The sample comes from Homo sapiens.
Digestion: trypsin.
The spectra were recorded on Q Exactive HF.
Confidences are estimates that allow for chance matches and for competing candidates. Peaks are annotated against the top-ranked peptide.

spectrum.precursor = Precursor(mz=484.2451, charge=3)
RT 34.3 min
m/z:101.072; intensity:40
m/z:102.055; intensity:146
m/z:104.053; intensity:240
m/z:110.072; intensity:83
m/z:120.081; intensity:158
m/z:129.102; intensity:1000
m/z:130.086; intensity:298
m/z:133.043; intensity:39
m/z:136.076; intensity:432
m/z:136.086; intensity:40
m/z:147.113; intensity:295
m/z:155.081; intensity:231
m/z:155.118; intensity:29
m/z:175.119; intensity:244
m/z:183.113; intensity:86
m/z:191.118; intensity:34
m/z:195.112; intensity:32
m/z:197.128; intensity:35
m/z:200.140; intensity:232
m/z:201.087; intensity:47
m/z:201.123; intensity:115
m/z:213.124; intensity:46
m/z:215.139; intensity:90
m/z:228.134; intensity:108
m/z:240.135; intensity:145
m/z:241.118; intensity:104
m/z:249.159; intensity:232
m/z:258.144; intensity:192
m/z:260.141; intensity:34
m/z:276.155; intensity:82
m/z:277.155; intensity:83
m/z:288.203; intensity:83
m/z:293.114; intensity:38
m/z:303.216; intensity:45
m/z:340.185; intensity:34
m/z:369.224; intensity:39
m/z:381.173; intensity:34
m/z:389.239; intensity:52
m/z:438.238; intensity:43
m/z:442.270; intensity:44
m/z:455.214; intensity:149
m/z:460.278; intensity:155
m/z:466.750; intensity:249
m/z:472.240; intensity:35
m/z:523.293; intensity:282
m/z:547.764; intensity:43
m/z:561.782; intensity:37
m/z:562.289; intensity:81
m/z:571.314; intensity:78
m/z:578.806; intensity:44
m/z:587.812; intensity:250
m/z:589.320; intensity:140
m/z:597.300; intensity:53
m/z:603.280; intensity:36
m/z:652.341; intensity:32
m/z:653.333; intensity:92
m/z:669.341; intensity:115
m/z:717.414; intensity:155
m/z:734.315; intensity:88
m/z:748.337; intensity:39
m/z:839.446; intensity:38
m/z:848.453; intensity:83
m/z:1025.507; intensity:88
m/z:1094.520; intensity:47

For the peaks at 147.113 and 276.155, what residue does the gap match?
Measured gap 129.042 versus residue mass 129.043: a match to glutamate (E).

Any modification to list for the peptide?
Modifications to report: none.

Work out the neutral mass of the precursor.
Applying (m/z − 1.00728) × 3 yields 1449.713 Da.

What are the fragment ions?
- 147.113: y1 +K
- 276.155: y2 +E
- 389.239: y3 +L
- 460.278: y4 +A
- 589.320: y5 +E
- 717.414: y6 +K
- 848.453: y7 +M
- 1094.520: y9 +DM
- 547.764: y9++
- 597.300: y10++ +V
- 258.144: b2 +KE
- 472.240: b4 +VD
- 603.280: b5 +M
- 734.315: b6 +M
- 129.102: y1-H2O
- 130.086: y1-NH3
- 442.270: y4-H2O
- 571.314: y5-H2O
- 240.135: b2-H2O
- 241.118: b2-NH3
- 340.185: b3-NH3
- 455.214: b4-NH3
- 102.055: Imm-E
- 104.053: Imm-M

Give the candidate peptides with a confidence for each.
{"KEVDMMKEALEK": "probable"}